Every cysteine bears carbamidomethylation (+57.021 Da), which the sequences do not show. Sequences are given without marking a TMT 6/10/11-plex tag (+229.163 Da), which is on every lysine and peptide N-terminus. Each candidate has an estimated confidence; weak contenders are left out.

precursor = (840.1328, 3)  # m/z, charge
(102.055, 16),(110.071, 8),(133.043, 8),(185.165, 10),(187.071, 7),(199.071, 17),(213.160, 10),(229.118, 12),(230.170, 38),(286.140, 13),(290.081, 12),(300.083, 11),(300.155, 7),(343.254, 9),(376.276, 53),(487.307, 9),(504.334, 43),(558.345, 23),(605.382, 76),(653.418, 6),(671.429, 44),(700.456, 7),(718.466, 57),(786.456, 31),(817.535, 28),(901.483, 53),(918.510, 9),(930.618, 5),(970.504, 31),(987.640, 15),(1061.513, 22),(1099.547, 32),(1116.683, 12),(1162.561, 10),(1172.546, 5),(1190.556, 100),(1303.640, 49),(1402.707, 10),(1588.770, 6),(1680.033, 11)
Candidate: LGGTIDDCELVEGLVLTQK
P(correct): 0.99
Modified residues: only the fixed ones; Chemical formula: C104[13C]8H190N24[15N]2O36S; Calculated mass: 2517.3766 Da; Precursor error: -0.0 ppm; Matched intensity: 87%; Backbone bonds with an ion: 16 of 18; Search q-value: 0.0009; Protein: T-complex protein 1 subunit delta (CCT4, P50991); Position in protein: 214-232; Organism: Homo sapiens; Measured neutral mass: 2517.377 Da; Order not fixed by the main ion series: G2-T4
Fragment assignments: E immonium at 102.055, C(cam) immonium at 133.043, int LV-CO at 185.165, int EG at 187.071, int LV at 213.160, int ID at 229.118, tag ion at 230.170, int VEG at 286.140, int CE at 290.081, int EGL at 300.155, b1 at 343.254, y1 at 376.276, y2-NH3 at 487.307, y2 at 504.334, b4 at 558.345, y3 at 605.382, b5-H2O at 653.418, b5 at 671.429, y4-H2O at 700.456, y4 at 718.466, b6 at 786.456, y5 at 817.535, b7 at 901.483, y6 at 930.618, y7 at 987.640, b8 at 1061.513, y8 at 1116.683, a9 at 1162.561, b9-H2O at 1172.546, b9 at 1190.556, b10 at 1303.640, b11 at 1402.707, b13 at 1588.770

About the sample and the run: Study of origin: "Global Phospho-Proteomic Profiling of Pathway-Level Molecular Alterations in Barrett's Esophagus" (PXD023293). The material is from Homo sapiens. Sample conditions: material: esophageal biopsy; multiplexed: Barrett's esophagus, paired adjacent normal and non-Barrett's control biopsies. For digestion, trypsin was used. MS instrument: Q Exactive HF-X. Peaks come from MaxQuant's processed lists, in which most multiply charged fragments are given as 1+.